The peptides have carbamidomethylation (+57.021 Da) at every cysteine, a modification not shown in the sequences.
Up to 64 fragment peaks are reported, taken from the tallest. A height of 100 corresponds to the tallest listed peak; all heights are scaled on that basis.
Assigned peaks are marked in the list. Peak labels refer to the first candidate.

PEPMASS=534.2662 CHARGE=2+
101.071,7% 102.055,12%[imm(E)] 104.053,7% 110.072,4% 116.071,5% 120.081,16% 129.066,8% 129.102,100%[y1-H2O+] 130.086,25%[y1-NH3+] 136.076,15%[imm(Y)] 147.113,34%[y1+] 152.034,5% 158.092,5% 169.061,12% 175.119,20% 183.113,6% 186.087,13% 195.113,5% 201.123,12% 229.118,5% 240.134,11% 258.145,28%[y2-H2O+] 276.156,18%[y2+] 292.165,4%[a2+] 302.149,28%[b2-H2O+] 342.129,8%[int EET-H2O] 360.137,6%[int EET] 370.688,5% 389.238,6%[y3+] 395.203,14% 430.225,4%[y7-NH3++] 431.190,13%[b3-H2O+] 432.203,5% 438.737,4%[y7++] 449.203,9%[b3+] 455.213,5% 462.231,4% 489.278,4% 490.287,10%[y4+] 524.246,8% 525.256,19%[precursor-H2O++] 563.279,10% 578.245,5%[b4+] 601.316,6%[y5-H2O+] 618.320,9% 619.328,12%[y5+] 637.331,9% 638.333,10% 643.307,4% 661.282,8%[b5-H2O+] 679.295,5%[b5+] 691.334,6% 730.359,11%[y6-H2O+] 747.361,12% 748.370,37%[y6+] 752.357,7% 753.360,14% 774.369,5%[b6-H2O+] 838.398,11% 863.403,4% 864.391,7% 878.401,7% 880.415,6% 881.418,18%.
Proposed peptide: (fo)-YKEETIEK
Confidence: very likely
Lower-ranked matches: -
Molecular formula: C47H74N10O18 | Calculated monoisotopic mass: 1066.5183 Da | Error: -0.4 ppm | Protein: Large ribosomal subunit protein uL24 (RPL26, P61254) | Taxon: Homo sapiens | Measured neutral mass: 1066.518 Da

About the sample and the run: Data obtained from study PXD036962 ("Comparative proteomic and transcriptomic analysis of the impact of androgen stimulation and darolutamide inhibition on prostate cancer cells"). Sampled organism(s): Homo sapiens. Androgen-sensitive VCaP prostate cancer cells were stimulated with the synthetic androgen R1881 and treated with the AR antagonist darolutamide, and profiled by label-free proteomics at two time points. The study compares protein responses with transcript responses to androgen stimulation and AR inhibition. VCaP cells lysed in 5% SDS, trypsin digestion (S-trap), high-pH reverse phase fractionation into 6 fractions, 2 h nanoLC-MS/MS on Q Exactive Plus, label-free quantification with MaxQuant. Sample conditions: strain: VCaP; material: prostate cancer cell line. Protein cleavage by trypsin. The spectra come from Q Exactive Plus, and fragmentation was by HCD.